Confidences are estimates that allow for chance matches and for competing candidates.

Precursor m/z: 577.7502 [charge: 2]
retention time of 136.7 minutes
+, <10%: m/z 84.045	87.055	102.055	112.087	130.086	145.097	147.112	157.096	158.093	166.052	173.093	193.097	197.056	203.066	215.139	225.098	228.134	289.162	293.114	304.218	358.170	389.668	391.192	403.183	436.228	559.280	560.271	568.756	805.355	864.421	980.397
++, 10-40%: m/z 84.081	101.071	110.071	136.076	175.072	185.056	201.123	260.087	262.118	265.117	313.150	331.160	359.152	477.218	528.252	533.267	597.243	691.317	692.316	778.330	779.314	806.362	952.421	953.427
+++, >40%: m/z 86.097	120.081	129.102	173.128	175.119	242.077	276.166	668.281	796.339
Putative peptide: DSGVQAC[+58.0055]FNR - confident
Mods: carboxymethylation on C7
Chemical formula: C46H71N15O18S
Monoisotopic mass: 1153.4822 Da
Precursor mass error: +3.1 ppm
Intensity explained: 43%
Bond coverage: 8 of 9
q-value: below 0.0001
Assignments: 84.045 = imm. Q-17; 87.055 = imm. N; 101.071 = imm. Q; 112.087 = imm. R-17; 120.081 = imm. F; 158.093 = y1-17; 175.072 = a2; 175.119 = y1; 185.056 = b2-18; 203.066 = b2; 242.077 = b3-18; 260.087 = b3; 289.162 = y2; 331.160 = a4; 359.152 = b4; 436.228 = y3; 597.243 = y4; 668.281 = y5; 779.314 = y6-17; 796.339 = y6; 952.421 = y8

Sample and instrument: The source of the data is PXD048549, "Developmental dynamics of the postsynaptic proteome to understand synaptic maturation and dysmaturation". Organisms in this study: Callithrix jacchus and Mus musculus. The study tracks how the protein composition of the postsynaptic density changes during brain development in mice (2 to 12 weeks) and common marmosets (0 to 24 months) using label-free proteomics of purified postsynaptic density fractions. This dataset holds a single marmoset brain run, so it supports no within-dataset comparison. Sample conditions: health: normal; time: adult; extract: postsynaptic density fraction. Peptides were generated by digestion with trypsin. Fragmentation by HCD; spectra measured on Q Exactive HF-X.